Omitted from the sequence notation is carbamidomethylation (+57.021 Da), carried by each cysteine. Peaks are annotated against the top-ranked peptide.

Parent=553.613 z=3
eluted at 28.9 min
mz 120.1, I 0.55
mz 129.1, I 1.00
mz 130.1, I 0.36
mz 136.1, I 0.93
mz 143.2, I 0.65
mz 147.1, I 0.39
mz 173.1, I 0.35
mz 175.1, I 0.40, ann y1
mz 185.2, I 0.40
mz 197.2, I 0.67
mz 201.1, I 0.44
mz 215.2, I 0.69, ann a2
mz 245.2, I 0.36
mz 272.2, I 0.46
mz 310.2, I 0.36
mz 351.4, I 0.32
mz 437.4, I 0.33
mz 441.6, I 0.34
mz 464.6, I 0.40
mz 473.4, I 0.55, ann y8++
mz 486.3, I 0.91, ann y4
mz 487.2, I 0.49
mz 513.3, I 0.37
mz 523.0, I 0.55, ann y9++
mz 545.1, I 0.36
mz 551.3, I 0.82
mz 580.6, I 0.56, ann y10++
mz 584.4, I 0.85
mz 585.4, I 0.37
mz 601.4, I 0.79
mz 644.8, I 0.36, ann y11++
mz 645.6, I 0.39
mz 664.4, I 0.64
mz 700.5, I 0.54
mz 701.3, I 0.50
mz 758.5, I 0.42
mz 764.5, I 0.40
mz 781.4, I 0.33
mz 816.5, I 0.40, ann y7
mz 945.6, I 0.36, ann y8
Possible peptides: {"ELQEDVEDSKPTLR": "very high, 99%"}
Calculated mass: 1657.8159 Da
Explained intensity: 23%
Bond coverage: 7 of 13
Precursor neutral mass: 1657.817 Da
Order not fixed by the main ion series: E1-Q3, D8-K10, P11-L13

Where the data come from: This one is from Exaiptasia diaphana. Sample details: material: host tissue fraction (symbionts removed). Digestion: trypsin. Mass spectrometer Orbitrap Fusion Lumos, fragmentation HCD. Fragments were measured at unit resolution, so match them within 0.5 m/z.